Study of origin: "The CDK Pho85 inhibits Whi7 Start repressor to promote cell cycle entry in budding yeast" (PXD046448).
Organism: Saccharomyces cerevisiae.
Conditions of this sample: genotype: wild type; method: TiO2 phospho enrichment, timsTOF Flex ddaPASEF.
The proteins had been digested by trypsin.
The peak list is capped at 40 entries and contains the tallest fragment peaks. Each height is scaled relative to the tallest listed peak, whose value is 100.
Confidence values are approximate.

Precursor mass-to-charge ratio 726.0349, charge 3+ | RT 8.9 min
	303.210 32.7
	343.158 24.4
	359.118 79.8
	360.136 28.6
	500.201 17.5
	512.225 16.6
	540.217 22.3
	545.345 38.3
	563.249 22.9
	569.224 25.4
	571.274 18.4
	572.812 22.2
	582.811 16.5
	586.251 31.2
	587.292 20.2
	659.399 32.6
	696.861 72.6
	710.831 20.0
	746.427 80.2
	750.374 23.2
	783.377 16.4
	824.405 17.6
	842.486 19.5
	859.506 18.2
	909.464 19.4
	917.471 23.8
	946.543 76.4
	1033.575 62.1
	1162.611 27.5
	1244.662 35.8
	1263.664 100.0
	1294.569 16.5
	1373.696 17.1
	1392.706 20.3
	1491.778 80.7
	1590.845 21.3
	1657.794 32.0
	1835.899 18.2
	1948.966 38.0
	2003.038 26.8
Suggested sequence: NLDNEVVETESSISNNKKR [secure]
Precursor error: +2.8 ppm | Share of listed intensity explained: 70% | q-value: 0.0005 | Source protein: Regulatory protein SWI4 (SWI4, P25302) | Species: Saccharomyces cerevisiae | Order not fixed by the main ion series: N1-L2, N4-E5, N16-K17, K18-R19
Annotated peaks: y11 1263.66, y13 1491.78, y6 746.43, internal DNE 359.12, y8 946.54, y12^2 696.86, y9 1033.58, y4 545.35, y17 1948.97, y2 303.21, y5 659.40, b5 586.25, y10 1162.61, b5-17 569.22, b3 343.16, y16^2 917.47, y10-18^2 572.81, y14 1590.85, y12 1392.71, y7-17 842.49, y7 859.51